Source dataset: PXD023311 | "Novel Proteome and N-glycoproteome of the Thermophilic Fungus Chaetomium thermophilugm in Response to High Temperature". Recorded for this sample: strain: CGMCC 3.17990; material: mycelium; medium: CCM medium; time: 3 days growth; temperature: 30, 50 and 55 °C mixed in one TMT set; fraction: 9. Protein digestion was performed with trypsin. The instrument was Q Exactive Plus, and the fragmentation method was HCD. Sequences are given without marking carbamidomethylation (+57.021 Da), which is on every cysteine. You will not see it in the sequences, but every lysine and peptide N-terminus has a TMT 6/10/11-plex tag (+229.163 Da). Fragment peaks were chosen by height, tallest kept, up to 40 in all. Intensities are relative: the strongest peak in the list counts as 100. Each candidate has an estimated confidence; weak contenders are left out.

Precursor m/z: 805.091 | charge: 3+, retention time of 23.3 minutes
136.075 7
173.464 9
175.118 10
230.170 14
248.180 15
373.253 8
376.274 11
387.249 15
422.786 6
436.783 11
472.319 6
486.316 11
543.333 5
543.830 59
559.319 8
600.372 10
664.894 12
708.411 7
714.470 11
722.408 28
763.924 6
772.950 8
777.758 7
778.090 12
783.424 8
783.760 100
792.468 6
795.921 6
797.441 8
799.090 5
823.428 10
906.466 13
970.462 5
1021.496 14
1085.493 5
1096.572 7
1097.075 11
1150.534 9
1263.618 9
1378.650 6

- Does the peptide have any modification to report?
  Yes. Reportable: oxidation on M10.

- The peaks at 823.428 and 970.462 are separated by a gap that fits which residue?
  They sit 147.034 apart, and that matches methionine (M) with oxidation (residue mass 147.035).

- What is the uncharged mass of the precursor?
  The m/z less the proton mass (1.00728), all multiplied by 3, is 2412.251 Da.

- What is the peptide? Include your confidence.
  KGEVVDLEDM[+15.9949]TYGEVVR
Confidence in the match: 0.99
Other contenders: none in contention

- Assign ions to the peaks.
    783.760 parent-CH4SO^3+
  543.830 b6^2+
  722.408 b9^2+
  387.249 b3^2+
  1021.496 y9-CH4SO
  230.170 tag ion
  906.466 y8-CH4SO
  664.894 b8^2+
  486.316 b5^2+
  436.783 b4^2+
  600.372 b7^2+
  823.428 y7
  175.118 y1
  1263.618 y11-CH4SO
  1150.534 y10-CH4SO
  559.319 y5
  373.253 y3
  136.075 immonium Y
  1378.650 y12-CH4SO
  795.921 b10^2+
  970.462 y8
  1085.493 y9
  799.090 parent-H2O^3+